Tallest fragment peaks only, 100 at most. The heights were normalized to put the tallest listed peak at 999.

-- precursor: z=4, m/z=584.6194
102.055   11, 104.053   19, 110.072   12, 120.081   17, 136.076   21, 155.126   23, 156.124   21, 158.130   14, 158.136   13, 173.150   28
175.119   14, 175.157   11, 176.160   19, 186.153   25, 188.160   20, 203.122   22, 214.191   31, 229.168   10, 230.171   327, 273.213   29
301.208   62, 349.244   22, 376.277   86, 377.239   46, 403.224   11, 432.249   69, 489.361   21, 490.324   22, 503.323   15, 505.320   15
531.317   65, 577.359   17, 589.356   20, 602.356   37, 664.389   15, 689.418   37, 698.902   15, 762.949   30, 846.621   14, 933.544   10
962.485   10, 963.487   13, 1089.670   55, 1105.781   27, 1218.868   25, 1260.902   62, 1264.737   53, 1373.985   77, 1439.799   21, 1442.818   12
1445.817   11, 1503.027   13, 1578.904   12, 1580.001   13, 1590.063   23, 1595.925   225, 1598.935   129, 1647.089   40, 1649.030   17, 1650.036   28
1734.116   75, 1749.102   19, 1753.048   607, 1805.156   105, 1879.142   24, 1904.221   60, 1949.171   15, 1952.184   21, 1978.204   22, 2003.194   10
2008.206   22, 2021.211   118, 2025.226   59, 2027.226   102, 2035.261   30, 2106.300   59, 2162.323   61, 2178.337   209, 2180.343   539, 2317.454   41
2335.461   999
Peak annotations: y1 +K[+229.1629] (376.277), y2 +L (489.361), y3 +K[+229.1629] (846.621), y5 +GK[+229.1629] (1260.902), y6 +L (1373.985), y7 +E (1503.027), y8 +S (1590.063), y9 +G (1647.089), y10 +S (1734.116), y11 +A (1805.156), y12 +V (1904.221), y13 +M (2035.261), b1 +[+229.1629]-A (301.208), b2 +M (432.249), b3 +V (531.317), b4 +A (602.356), b8 (962.485), a1 (273.213), a3 (503.323), p (2335.461), imm E (102.055), imm M (104.053), cleaved tag (230.171)
Suggested sequence: [+229.1629]-AMVASGSELGK[+229.1629]K[+229.1629]LK[+229.1629] (99%)
PTMs: a TMT 6/10/11-plex tag on the N-terminus, a TMT 6/10/11-plex tag on K11, a TMT 6/10/11-plex tag on K12 and a TMT 6/10/11-plex tag on K14
Calculated mass: 2334.4480 Da
Share of listed intensity explained: 42%
Cleavages seen: 12 of 13
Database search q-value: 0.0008
Organism: Homo sapiens
Residues whose order the peaks leave open: G10-K11

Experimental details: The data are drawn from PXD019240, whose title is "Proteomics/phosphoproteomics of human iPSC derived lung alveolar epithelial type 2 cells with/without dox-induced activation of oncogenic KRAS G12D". Sample from Homo sapiens. Experimental condition: strain: iPSC line with NKX2-1 GFP and SFTPC tdTomato reporters; material: iPSC-derived alveolar epithelial type 2 cells; genotype: doxycycline-inducible KRAS G12D in AAVS1; extract: whole proteome; tmt mix: doxycycline vs vehicle. The peptides result from digestion with trypsin. For these measurements the instrument was Q Exactive HF-X. Charge deconvolution was applied to those fragments whose charge was readable.